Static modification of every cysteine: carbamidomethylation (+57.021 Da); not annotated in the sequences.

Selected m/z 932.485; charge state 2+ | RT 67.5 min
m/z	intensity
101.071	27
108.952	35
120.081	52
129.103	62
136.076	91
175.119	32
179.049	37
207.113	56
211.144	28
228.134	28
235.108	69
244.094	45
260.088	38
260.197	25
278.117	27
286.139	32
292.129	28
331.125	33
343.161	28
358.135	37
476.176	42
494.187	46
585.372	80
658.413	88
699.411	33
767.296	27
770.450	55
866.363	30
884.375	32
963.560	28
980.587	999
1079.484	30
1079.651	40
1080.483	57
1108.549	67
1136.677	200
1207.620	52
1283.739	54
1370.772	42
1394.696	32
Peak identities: 120.081 [immonium F]; 136.076 [immonium Y]; 175.119 [y1]; 207.113 [a2]; 211.144 [int. PI]; 235.108 [b2]; 260.088 [int. SGD]; 292.129 [int. SFG]; 331.125 [int. ASGD]; 476.176 [b5-H2O]; 494.187 [b5]; 585.372 [y5]; 699.411 [y6]; 767.296 [b8-H2O]; 770.450 [y7]; 866.363 [b9-H2O]; 884.375 [b9]; 963.560 [y9-NH3]; 980.587 [y9]; 1079.651 [y10]; 1136.677 [y11]; 1283.739 [y12]; 1370.772 [y13]
ID: YASGDSFGVPIANPLTVR
Reliability: confident, 99%
Alternative assignments: none
Mods: none | Chemical formula: C84H130N22O26 | Bond coverage: 10 of 17 | Source protein: Group XV phospholipase A2-like (LOC116306941, A0A6P8J4M4) | Location: 240-257 | Measured neutral mass: 1862.955 Da

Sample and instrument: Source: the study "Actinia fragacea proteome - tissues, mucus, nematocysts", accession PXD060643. The sample originates from Actinia fragacea. Experimental condition: extract: SDT buffer protein extract, trypsin digest. The protease here was trypsin. Fragment spectra were generated by HCD and measured on Q Exactive HF.